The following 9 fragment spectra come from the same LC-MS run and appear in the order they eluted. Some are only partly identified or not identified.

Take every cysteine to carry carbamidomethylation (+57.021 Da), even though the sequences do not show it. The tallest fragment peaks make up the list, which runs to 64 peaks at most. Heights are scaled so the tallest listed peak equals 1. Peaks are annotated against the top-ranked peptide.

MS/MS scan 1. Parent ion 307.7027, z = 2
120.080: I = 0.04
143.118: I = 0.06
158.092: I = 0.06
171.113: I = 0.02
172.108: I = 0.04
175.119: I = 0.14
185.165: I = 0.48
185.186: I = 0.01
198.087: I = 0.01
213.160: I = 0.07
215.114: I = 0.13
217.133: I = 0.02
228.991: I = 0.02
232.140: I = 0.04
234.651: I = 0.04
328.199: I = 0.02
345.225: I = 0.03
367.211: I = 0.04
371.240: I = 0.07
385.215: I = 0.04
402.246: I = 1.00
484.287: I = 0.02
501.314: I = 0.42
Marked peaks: no ion series assigned
Leading candidate: unidentified

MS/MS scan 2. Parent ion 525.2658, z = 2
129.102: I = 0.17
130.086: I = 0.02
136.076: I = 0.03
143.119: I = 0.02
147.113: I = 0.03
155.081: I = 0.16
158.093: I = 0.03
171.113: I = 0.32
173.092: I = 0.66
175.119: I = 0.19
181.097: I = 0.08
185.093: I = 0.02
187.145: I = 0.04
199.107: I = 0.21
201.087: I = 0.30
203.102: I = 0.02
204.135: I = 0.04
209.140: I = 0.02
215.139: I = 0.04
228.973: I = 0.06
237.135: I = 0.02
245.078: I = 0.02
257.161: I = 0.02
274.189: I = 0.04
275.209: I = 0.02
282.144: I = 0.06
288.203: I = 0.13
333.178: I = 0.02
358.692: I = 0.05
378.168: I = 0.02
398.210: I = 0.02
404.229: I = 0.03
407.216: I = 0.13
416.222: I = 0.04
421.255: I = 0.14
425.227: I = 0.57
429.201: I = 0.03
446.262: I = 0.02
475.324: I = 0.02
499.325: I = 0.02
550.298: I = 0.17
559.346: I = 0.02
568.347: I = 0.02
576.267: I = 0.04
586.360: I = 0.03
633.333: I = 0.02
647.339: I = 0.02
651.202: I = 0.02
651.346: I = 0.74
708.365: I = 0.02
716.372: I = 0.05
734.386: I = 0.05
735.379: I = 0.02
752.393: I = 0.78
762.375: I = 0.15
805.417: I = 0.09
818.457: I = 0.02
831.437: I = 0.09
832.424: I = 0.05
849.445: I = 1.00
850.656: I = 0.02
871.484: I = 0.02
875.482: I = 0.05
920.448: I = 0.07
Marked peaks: 158.09 (y1-17), 171.11 (PT-28 internal), 173.09 (a2), 175.12 (y1), 181.10 (PT-18 internal), 185.09 (TT-18 internal), 199.11 (PT internal), 201.09 (b2), 203.10 (TT internal), 257.16 (y2-17), 274.19 (y2), 378.17 (TEF internal), 404.23 (y3-17), 416.22 (y7-18^2+), 421.26 (y3), 425.23 (y7^2+), 429.20 (EPTT internal), 550.30 (y4), 576.27 (PTTEF internal), 633.33 (y5-18), 651.35 (y5), 734.39 (y6-18), 752.39 (y6), 831.44 (y7-18), 832.42 (y7-17), 849.45 (y7)
Leading candidate: AEPTTEFVR
Match confidence: 0.99
Probably mixed in: KTIGVSIGDEVTVKK (3+), giving 147.11 (y1), 275.21 (y2), 475.32 (y4), 499.33 (b5), 586.36 (b6), 818.46 (y7), 871.48 (b9), 875.48 (y8)

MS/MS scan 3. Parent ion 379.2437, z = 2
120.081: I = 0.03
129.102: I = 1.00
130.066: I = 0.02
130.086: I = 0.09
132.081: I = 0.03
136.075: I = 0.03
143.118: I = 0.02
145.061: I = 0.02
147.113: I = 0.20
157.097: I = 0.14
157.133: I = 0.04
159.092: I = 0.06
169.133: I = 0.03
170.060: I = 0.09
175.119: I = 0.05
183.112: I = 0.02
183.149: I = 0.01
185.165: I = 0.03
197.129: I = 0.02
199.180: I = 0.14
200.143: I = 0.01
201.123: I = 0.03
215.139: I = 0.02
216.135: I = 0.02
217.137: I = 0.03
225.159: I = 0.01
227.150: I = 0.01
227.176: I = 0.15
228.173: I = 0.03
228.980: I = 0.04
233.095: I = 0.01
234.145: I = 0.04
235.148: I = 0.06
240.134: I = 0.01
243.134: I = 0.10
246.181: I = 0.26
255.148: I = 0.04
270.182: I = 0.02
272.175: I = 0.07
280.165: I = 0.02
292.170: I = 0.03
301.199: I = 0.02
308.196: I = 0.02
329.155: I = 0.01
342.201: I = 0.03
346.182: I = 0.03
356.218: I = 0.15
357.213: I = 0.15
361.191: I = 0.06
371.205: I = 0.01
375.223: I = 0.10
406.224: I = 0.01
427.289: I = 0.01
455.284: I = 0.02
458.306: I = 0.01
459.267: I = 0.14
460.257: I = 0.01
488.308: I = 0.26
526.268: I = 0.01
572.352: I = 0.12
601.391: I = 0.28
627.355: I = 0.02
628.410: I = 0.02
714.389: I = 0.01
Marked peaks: 129.10 (a2), 130.09 (y1-17), 147.11 (y1), 157.10 (b2), 199.18 (IL-28 internal), 215.14 (LE-28 internal), 227.18 (IL internal), 228.17 (y2-18), 243.13 (LE internal), 246.18 (y2), 270.18 (b3), 301.20 (y5^2+), 342.20 (LEV internal), 356.22 (ILE internal), 357.21 (y3-18), 375.22 (y3), 455.28 (VILE internal), 488.31 (y4), 601.39 (y5)
Leading candidate: GVILEVK
Match confidence: 0.80
Competing matches: other 0.20

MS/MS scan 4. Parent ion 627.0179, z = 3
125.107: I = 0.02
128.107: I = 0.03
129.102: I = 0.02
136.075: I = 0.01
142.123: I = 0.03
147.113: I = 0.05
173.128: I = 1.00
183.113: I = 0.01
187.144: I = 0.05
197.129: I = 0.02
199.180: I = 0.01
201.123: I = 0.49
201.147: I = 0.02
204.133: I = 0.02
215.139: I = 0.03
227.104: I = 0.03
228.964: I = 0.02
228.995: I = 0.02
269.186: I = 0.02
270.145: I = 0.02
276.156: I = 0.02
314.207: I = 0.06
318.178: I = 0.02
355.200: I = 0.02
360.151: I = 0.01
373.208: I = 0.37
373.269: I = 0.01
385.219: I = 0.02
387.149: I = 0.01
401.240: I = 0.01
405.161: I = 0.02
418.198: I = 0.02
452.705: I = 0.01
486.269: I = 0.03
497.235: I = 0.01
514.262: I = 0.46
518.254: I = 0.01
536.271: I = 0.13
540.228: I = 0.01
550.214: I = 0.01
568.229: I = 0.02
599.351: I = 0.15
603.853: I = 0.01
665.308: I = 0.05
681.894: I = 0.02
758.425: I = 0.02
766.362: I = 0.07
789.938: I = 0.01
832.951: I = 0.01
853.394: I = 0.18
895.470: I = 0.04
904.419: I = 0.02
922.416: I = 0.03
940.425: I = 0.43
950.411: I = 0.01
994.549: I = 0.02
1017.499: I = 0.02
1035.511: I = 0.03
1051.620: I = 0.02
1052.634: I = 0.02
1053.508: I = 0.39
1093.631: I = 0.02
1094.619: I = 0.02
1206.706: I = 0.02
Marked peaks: no ion series assigned
Leading candidate: unassigned

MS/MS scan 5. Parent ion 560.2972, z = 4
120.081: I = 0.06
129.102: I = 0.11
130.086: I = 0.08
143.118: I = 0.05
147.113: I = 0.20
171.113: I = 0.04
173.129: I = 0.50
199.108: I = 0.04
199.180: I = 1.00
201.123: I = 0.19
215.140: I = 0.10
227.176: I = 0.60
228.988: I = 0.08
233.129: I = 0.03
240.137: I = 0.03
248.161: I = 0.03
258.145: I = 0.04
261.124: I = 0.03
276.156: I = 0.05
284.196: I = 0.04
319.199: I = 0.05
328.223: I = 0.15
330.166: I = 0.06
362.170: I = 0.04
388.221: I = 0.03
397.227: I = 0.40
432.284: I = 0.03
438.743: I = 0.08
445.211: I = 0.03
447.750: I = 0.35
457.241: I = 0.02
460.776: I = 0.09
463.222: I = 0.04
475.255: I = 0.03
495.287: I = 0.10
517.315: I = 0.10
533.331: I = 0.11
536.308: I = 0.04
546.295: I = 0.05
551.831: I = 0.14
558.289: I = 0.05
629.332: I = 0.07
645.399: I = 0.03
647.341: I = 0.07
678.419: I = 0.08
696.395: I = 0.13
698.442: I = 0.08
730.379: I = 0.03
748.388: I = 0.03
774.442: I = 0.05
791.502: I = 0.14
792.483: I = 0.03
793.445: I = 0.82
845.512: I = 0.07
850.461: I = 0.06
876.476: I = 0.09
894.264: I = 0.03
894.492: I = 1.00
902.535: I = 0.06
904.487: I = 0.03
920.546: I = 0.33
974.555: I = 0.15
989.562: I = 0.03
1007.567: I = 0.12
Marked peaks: no ion series assigned
Leading candidate: no reliable match
Several fragments fit a peptide of similar m/z: IITPYTLATK (2+), giving 147.11 (y1), 227.18 (b2), 248.16 (y2), 319.20 (y3), 328.22 (b3), 432.28 (y4), 533.33 (y5), 696.40 (y6), 793.45 (y7), 894.49 (y8), 974.56 (b9)

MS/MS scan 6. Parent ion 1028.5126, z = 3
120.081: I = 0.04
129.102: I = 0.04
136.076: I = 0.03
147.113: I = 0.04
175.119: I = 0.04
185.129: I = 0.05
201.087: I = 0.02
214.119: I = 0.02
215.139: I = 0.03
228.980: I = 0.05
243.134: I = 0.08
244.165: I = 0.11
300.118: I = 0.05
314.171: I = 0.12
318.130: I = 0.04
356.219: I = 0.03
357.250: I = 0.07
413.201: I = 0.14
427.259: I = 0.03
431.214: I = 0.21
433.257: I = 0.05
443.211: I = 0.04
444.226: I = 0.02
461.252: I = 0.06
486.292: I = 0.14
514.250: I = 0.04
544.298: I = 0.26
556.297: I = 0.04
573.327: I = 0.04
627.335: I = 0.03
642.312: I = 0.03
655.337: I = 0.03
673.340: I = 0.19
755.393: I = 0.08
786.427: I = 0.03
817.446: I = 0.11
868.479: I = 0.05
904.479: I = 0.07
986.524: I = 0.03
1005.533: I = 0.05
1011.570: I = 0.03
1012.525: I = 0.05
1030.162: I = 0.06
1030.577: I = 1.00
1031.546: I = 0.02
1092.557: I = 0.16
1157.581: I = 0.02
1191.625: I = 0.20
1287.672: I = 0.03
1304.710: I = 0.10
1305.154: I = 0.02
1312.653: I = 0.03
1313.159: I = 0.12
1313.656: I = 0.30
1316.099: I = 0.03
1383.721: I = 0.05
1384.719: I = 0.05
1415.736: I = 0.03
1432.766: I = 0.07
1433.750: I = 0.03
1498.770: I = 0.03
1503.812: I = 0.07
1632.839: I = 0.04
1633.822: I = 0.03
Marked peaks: no ion series assigned
Leading candidate: unidentified

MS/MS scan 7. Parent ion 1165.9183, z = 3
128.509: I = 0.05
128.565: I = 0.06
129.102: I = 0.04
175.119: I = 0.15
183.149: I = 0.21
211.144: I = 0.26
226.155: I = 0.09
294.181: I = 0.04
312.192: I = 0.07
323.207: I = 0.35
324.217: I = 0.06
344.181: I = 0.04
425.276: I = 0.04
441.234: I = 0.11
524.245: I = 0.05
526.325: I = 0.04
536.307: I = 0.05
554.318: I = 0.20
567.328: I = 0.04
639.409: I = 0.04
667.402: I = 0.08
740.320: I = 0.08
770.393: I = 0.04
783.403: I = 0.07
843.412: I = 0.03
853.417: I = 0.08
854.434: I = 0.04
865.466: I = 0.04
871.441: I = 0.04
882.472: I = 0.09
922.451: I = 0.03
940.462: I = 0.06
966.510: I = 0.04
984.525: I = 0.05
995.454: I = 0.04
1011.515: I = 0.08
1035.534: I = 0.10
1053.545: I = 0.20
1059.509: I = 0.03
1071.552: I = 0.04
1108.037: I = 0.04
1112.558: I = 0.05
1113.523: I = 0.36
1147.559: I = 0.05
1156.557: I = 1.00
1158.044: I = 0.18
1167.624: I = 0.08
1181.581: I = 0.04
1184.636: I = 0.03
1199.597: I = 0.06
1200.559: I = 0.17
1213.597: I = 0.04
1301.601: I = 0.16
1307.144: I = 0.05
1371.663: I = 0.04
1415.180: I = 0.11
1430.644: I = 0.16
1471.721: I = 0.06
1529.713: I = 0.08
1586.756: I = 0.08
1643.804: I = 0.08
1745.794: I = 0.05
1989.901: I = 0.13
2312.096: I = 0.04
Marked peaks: no ion series assigned
Leading candidate: no reliable match

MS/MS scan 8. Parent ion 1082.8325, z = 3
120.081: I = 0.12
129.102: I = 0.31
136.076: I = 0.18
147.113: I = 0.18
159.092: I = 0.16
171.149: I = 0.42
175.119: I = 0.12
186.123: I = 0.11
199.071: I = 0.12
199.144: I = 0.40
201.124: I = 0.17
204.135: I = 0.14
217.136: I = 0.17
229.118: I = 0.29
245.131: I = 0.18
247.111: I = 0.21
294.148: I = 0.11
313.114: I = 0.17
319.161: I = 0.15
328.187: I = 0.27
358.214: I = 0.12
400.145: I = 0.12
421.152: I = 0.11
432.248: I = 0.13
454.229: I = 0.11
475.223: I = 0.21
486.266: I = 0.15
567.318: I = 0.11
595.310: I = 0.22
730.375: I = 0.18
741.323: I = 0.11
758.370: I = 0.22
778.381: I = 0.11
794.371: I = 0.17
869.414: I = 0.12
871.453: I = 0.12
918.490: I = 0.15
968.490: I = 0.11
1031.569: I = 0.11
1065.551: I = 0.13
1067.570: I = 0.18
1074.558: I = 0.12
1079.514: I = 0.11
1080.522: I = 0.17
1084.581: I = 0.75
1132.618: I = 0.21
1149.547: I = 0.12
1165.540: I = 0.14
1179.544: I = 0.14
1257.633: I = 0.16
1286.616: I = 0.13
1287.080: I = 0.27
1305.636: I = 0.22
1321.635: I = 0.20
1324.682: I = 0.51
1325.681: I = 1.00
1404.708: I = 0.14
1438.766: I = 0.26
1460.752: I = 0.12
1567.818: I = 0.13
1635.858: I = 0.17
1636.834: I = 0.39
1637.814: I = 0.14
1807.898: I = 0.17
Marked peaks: 129.10 (y1-18), 136.08 (immonium Y), 147.11 (y1), 201.12 (a2), 229.12 (b2), 328.19 (b3), 475.22 (b4), 741.32 (y6), 1179.54 (y10), 1807.90 (y16)
Leading candidate: VEVM[+15.9949]VTPSCPYCPYAALLAHMVAYEACK
Match confidence: 0.80
Competing matches: other 0.20

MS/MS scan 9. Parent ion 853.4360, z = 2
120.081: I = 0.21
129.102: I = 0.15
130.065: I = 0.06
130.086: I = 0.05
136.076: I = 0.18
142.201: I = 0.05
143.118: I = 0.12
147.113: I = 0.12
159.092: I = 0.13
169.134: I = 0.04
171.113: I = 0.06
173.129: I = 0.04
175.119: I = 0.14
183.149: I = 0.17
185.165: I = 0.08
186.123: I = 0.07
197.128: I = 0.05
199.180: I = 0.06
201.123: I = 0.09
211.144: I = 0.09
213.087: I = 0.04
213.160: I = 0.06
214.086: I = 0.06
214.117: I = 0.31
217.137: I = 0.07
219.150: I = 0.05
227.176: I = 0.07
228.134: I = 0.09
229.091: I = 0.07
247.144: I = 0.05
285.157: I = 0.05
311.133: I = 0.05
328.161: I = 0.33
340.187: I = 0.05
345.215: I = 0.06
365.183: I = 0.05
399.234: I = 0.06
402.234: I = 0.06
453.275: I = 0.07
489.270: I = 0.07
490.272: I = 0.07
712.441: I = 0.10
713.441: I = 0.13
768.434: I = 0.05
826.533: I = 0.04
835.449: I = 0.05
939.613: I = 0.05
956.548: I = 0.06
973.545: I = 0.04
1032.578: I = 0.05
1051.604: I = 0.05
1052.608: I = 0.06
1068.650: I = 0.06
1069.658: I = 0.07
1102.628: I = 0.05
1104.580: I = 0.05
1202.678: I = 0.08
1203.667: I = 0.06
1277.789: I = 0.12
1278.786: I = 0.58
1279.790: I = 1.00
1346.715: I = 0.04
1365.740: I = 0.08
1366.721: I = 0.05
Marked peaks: 120.08 (immonium F), 175.12 (y1), 217.14 (a2), 973.55 (y8), 1346.72 (y11)
Leading candidate: MIDPEFDFLPNLVR
Match confidence: 0.50
Competing matches: other 0.50

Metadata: Sample conditions: organism: Metallosphaera javensis; material: whole cells; treatment: none (host monoculture). Proteins were digested with trypsin. Precursors were fragmented using HCD; instrument: Orbitrap Exploris 480.